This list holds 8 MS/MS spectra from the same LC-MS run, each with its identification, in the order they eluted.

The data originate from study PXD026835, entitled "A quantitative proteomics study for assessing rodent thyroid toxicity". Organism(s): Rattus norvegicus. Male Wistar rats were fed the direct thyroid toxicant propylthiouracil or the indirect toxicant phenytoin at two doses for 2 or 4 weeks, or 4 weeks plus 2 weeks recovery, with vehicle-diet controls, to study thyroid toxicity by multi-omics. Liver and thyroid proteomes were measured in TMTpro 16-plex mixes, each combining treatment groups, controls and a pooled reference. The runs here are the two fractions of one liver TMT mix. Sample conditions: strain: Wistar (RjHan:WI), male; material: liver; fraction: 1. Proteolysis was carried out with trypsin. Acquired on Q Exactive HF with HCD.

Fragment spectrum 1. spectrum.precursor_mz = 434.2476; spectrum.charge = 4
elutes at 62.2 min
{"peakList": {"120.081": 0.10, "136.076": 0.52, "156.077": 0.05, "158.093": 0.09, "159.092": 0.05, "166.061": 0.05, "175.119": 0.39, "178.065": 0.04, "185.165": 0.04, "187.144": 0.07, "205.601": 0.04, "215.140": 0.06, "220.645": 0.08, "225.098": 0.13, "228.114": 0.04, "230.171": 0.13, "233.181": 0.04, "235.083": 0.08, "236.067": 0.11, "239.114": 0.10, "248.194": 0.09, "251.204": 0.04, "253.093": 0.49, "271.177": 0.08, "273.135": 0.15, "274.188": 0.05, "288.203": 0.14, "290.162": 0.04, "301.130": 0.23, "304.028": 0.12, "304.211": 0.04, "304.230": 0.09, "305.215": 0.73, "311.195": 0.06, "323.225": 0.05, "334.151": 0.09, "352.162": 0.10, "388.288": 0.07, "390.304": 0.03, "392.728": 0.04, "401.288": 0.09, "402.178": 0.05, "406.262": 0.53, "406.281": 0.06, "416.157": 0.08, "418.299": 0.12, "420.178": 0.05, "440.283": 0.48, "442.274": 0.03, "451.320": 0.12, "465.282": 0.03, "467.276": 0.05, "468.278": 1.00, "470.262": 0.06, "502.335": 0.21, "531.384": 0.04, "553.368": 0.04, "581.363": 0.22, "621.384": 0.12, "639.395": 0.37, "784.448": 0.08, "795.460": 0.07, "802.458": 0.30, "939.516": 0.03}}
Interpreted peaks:
175.119  y1 +R
288.203  y2 +L
401.288  y3 +L
502.335  y4 +T
639.395  y5 +H
802.458  y6 +Y
939.516  y7 +H
470.262  y7++
468.278  b1 +(tmtpro)-Y
581.363  b2 +L
795.460  b4 +VD
158.093  y1-NH3
271.177  y2-NH3
621.384  y5-H2O
311.195  y5-H2O++
784.448  y6-H2O
392.728  y6-H2O++
440.283  a1
553.368  a2
187.144  internal-TL-CO
215.140  internal-TL
225.098  internal-DH-CO
239.114  internal-HT
253.093  internal-DH
273.135  internal-HY-CO
301.130  internal-HY
352.162  internal-VDH
402.178  internal-YHT
416.157  internal-DHY
465.282  internal-HTLL
136.076  immonium Y
305.215  tag ion
ID: (tmtpro)-YLVDHYHTLLR - confident

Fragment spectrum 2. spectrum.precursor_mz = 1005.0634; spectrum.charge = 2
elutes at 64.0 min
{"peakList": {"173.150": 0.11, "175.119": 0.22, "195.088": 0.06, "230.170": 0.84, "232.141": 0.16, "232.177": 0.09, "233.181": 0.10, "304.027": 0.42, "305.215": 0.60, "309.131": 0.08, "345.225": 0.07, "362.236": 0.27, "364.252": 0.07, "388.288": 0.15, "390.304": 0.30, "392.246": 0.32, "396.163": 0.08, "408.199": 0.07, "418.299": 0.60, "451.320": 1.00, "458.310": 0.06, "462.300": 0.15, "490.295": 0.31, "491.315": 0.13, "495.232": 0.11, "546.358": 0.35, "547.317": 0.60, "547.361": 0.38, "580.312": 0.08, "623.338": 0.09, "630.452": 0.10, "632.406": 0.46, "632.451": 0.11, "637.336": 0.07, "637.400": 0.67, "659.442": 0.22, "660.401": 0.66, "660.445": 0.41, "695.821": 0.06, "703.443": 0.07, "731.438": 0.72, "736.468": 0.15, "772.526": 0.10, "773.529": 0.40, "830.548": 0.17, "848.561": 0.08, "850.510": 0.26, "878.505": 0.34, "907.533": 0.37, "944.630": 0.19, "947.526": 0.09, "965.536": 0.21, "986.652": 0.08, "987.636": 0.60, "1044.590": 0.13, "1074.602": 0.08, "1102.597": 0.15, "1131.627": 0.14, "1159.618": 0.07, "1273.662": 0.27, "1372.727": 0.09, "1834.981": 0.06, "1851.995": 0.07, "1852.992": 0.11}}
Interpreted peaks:
451.320  y1 +K(tmtpro)
637.400  y2 +W
736.468  y3 +V
850.510  y4 +N
907.533  y5 +G
1044.590  y6 +H
1131.627  y7 +S
362.236  b1 +(tmtpro)-G
490.295  b2 +Q
547.317  b3 +G
660.401  b4 +I
731.438  b5 +A
878.505  b6 +F
965.536  b7 +S
1102.597  b8 +H
1159.618  b9 +G
580.312  b9++
1273.662  b10 +N
637.336  b10++
1372.727  b11 +V
947.526  b7-H2O
462.300  a2
632.406  a4
703.443  a5
1074.602  a8
195.088  internal-HG
309.131  internal-HGN
396.163  internal-SHGN
408.199  internal-HGNV
305.215  tag ion
ID: (tmtpro)-GQGIAFSHGNVWK(tmtpro) - confident

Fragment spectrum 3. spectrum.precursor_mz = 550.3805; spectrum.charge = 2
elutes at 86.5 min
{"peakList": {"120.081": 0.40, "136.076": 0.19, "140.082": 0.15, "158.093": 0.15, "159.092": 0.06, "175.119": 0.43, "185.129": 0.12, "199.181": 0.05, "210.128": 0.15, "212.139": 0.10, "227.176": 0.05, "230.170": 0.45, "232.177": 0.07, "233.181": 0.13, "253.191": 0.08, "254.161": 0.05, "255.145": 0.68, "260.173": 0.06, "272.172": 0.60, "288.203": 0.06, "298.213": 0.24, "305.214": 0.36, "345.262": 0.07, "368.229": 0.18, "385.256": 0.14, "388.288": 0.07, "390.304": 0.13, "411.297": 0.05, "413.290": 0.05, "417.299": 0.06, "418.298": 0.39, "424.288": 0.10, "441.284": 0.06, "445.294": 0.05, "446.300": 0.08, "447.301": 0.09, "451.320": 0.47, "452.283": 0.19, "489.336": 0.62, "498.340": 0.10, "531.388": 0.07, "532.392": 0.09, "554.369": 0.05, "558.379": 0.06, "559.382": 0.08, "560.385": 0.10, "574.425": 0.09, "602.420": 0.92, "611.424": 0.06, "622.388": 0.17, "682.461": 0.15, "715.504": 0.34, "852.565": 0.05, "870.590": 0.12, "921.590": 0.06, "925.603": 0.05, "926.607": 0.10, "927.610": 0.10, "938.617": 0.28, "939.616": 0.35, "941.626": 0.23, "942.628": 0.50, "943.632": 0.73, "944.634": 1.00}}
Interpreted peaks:
175.119  y1 +R
272.172  y2 +P
385.256  y3 +L
498.340  y4 +I
611.424  y5 +L
682.461  y6 +A
418.298  b1 +(tmtpro)-L
489.336  b2 +A
602.420  b3 +L
715.504  b4 +I
158.093  y1-NH3
254.161  y2-H2O
255.145  y2-NH3
368.229  y3-NH3
390.304  a1
574.425  a3
298.213  internal-ALI
411.297  internal-ALIL
305.214  tag ion
ID: (tmtpro)-LALILPR - confident

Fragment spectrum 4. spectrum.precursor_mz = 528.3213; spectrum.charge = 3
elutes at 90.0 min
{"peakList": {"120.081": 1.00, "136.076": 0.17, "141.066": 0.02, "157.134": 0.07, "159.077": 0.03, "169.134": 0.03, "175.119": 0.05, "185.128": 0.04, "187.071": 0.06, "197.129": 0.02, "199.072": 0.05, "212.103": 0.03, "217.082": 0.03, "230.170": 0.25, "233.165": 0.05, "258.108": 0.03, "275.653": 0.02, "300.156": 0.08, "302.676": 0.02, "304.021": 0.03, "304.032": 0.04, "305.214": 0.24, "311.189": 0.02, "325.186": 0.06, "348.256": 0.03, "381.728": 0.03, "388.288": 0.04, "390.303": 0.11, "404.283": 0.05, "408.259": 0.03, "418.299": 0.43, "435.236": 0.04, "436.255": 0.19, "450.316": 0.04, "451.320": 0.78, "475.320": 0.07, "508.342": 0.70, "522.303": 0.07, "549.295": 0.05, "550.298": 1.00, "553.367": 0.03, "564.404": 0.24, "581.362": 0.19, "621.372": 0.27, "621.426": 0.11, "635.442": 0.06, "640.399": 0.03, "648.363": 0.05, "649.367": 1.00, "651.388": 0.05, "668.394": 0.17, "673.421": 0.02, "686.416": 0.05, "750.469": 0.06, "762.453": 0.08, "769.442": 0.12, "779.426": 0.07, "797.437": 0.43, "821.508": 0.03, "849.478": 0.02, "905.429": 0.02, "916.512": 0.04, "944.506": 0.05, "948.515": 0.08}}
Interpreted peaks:
451.320  y1 +K(tmtpro)
564.404  y2 +L
635.442  y3 +A
750.469  y4 +D
821.508  y5 +A
436.255  b1 +(tmtpro)-M
550.298  b2 +N
649.367  b3 +V
762.453  b4 +L
948.515  b6 +AD
408.259  a1
522.303  a2
621.372  a3
157.134  internal-LA-CO
159.077  internal-AD-CO
185.128  internal-LA
187.071  internal-AD
258.108  internal-ADA
300.156  internal-LAD
305.214  tag ion
ID: (tmtpro)-MNVLADALK(tmtpro) - confident
Probable co-eluting peptide: (tmtpro)-LGPNYLQIPVNC(cam)PYR (4+, m/z 527.79): y1 175.119, y3 435.236, b2 475.320, b4 686.416, b5 849.478, y7 905.429

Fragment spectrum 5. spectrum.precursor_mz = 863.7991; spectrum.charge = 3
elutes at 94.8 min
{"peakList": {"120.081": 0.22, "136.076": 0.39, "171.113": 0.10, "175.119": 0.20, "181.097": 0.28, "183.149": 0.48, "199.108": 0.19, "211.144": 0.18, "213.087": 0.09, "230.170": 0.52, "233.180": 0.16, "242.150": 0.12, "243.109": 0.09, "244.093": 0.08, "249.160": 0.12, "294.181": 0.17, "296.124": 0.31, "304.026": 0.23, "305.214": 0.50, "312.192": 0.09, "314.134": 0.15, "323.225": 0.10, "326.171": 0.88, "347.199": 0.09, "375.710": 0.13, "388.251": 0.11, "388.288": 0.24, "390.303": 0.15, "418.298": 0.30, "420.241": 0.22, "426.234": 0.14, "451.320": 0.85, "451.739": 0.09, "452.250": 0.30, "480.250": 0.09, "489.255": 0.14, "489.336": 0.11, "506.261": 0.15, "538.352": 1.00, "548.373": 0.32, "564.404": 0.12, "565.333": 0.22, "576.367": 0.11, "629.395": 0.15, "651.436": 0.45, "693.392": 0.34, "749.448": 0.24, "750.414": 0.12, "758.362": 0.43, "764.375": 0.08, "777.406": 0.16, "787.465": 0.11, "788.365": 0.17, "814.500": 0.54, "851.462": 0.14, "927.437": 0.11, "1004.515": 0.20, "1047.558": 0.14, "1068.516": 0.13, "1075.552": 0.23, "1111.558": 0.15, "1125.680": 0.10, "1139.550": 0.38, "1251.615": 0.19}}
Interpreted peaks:
451.320  y1 +K(tmtpro)
538.352  y2 +S
651.436  y3 +L
814.500  y4 +Y
1125.680  y7 +PTI
452.250  b1 +(tmtpro)-M(ox)
565.333  b2 +L
693.392  b3 +Q
750.414  b4 +G
851.462  b5 +T
1068.516  b7 +C(cam)G
1139.550  b8 +A
1004.515  y16-NH3++
629.395  b3-CH4SO
787.465  b5-CH4SO
1075.552  b8-CH4SO
1111.558  a8
294.181  internal-PTI-H2O
296.124  internal-DPT-H2O
312.192  internal-PTI
314.134  internal-DPT
326.171  internal-PID
136.076  immonium Y
305.214  tag ion
ID: (tmtpro)-M(ox)LQGTC(cam)GAPIDPTIYLSK(tmtpro) - confident

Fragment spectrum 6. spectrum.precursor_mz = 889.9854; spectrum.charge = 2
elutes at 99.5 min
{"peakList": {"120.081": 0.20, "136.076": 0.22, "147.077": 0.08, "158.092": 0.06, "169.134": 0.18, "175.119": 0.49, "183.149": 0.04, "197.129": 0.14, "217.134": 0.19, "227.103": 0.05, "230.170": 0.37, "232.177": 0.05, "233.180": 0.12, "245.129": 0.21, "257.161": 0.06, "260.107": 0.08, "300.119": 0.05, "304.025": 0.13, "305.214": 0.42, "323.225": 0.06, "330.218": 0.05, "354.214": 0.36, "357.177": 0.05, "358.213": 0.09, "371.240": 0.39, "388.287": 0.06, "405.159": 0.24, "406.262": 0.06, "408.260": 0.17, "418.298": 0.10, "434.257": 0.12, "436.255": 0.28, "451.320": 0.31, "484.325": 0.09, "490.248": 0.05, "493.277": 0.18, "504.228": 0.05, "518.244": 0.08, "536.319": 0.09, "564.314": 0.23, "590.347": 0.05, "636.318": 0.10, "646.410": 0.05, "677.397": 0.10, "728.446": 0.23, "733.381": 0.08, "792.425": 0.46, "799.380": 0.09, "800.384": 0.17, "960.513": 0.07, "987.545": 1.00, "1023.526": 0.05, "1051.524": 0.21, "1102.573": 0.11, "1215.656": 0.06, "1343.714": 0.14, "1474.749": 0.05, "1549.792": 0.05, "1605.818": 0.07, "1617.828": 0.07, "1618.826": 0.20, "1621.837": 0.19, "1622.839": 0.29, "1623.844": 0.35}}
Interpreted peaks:
175.119  y1 +R
371.240  y3 +PV
484.325  y4 +I
728.446  y6 +PF
987.545  y8 +VC(cam)
1102.573  y9 +D
1215.656  y10 +L
1343.714  y12 +GA
436.255  b1 +(tmtpro)-M
493.277  b2 +G
564.314  b3 +A
677.397  b4 +L
792.425  b5 +D
1051.524  b7 +VC(cam)
158.092  y1-NH3
257.161  y2-NH3
354.214  y3-NH3
408.260  a1
536.319  a3
1023.526  a7
169.134  internal-PV-CO
197.129  internal-PV
217.134  internal-PF-CO
245.129  internal-PF
260.107  internal-VC(cam)
357.177  internal-GALD
358.213  internal-PFI
405.159  internal-C(cam)PF
504.228  internal-VC(cam)PF
518.244  internal-C(cam)PFI
120.081  immonium F
305.214  tag ion
ID: (tmtpro)-MGALDVC(cam)PFIPVR - confident

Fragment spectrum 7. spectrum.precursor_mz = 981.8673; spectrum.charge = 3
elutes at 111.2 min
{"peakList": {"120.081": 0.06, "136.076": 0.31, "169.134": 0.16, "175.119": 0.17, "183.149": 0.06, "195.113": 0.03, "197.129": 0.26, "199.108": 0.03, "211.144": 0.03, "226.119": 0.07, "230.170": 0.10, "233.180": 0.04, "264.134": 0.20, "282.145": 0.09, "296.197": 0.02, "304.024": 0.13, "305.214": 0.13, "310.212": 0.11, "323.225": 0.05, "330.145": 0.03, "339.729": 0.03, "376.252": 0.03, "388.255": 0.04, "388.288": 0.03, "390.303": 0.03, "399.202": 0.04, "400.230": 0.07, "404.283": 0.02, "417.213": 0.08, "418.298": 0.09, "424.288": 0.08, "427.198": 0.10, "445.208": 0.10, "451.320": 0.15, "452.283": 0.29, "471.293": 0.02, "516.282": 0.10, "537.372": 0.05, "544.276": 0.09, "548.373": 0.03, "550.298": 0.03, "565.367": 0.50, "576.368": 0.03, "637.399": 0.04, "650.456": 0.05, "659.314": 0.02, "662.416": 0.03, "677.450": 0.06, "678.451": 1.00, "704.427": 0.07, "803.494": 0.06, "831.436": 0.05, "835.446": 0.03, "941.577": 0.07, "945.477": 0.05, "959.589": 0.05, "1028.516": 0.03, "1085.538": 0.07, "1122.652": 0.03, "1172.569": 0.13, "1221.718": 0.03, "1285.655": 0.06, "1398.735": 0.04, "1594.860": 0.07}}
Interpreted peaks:
175.119  y1 +R
550.298  y4 +FID
831.436  y23+++
452.283  b1 +(tmtpro)-F
565.367  b2 +I
678.451  b3 +L
959.589  b6 +PPS
1122.652  b7 +Y
1221.718  b8 +V
945.477  y9-CH4SO
941.577  b6-H2O
424.288  a1
537.372  a2
650.456  a3
169.134  internal-VP-CO
183.149  internal-LP-CO
195.113  internal-PP
197.129  internal-VP
211.144  internal-LP
264.134  internal-PPS-H2O
282.145  internal-PPS
296.197  internal-VPV
310.212  internal-PVI
445.208  internal-PPSY
544.276  internal-PPSYV
120.081  immonium F
136.076  immonium Y
305.214  tag ion
ID: (tmtpro)-FILPPSYVPVILSGM(ox)GGPM(ox)TFIDR - fairly confident

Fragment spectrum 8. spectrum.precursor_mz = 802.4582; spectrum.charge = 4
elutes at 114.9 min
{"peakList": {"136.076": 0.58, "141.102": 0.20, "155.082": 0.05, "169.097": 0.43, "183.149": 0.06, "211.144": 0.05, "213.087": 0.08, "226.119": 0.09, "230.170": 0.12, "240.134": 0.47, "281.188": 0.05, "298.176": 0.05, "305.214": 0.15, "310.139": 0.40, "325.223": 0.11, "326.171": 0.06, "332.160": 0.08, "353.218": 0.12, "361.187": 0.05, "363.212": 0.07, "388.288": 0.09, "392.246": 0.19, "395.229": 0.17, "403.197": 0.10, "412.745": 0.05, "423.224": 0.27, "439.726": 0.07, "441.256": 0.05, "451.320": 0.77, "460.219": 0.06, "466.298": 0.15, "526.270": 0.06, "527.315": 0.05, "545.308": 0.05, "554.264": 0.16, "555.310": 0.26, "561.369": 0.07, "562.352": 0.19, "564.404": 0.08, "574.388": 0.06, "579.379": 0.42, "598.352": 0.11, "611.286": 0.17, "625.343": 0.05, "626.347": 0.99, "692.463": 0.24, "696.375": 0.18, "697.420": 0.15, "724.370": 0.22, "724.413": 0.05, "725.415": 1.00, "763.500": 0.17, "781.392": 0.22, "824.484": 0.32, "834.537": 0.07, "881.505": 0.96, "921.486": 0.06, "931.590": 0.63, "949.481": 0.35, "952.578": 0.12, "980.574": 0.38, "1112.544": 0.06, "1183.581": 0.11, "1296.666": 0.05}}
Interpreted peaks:
451.320  y1 +K(tmtpro)
579.379  y2 +Q
692.463  y3 +L
763.500  y4 +A
834.537  y5 +A
931.590  y6 +P
466.298  y6++
392.246  b1 +(tmtpro)-S
555.310  b2 +Y
626.347  b3 +A
725.415  b4 +V
824.484  b5 +V
881.505  b6 +G
980.574  b7 +V
561.369  y2-H2O
562.352  y2-NH3
527.315  a2
598.352  a3
697.420  a4
952.578  a7
141.102  internal-PA-CO
155.082  internal-GP
169.097  internal-PA
183.149  internal-IP-CO
211.144  internal-IP
213.087  internal-PD
226.119  internal-GPA
240.134  internal-PAA
310.139  internal-PPD
326.171  internal-PDI
332.160  internal-PAY
353.218  internal-VGVP
403.197  internal-PAYA
423.224  internal-PPDI
554.264  internal-PPDIM
611.286  internal-PPDIMG
136.076  immonium Y
305.214  tag ion
ID: (tmtpro)-SYAVVGVPPDIMGIGPAYAIPAALQK(tmtpro) - confident